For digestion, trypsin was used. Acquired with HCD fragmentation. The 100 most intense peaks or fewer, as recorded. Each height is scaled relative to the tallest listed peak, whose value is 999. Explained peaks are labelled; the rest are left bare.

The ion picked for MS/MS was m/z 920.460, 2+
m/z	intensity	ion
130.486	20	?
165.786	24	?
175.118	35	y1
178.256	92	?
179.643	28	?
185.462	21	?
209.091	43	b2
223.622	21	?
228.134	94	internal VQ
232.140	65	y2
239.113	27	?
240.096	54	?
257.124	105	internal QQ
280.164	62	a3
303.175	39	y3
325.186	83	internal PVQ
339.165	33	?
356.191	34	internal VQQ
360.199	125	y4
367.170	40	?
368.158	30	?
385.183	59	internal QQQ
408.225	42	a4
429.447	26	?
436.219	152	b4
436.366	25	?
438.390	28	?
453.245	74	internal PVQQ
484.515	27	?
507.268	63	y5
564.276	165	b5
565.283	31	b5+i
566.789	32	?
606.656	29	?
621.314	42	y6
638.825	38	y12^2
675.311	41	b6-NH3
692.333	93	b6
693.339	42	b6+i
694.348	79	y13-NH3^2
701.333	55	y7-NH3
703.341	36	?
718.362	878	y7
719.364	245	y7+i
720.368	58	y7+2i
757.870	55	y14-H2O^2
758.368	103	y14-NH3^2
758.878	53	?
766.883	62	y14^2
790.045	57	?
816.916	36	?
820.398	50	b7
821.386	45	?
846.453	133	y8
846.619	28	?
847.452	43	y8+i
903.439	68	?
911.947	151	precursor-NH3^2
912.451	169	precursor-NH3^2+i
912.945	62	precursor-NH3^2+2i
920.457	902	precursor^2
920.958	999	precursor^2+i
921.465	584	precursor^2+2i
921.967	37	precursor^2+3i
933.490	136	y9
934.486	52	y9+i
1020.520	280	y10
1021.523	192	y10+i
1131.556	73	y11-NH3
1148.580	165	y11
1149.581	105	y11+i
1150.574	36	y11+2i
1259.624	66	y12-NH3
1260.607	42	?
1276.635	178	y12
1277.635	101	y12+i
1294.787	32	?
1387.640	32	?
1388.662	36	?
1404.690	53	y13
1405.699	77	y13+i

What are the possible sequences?
(pyro)-QPVQQQQSSKPNFGAGR
Confidence in the match: 99%

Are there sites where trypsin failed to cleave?
No, none.

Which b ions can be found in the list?
b2, b4, b5, b6 and b7.